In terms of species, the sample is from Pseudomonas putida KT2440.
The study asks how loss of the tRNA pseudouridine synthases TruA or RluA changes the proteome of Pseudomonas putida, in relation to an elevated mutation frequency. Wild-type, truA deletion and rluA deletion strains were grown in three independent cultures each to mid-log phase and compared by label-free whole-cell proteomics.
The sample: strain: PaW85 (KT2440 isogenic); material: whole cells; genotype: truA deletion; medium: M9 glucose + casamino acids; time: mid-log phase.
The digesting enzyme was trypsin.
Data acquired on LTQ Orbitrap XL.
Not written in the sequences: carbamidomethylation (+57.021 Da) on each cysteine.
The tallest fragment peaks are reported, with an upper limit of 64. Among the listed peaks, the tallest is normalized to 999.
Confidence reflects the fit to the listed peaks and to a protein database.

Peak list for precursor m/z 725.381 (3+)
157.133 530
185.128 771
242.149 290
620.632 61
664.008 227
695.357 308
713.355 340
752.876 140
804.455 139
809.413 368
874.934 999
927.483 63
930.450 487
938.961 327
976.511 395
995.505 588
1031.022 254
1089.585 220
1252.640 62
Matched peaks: 804.455 = y7 | 976.511 = y9 +GD | 1089.585 = y10 +L | 1252.640 = y11 +Y | 695.357 = y12^2 +H | 752.876 = y13^2 +D | 809.413 = y14^2 +I | 874.934 = y15^2 +M | 938.961 = y16^2 +Q | 995.505 = y17^2 +L | 664.008 = y17^3 | 1031.022 = y18^2 +A | 185.128 = b2 +LA | 930.450 = y16-NH3^2 | 157.133 = a2 | 242.149 = internal LQ
Best candidate: LALQMIDHYLGDTLRETGK
ID confidence: 50%
Other possibilities: IALQMIDHYLGDTLRETGK, 50%
These differ only by I and L, which have the same mass.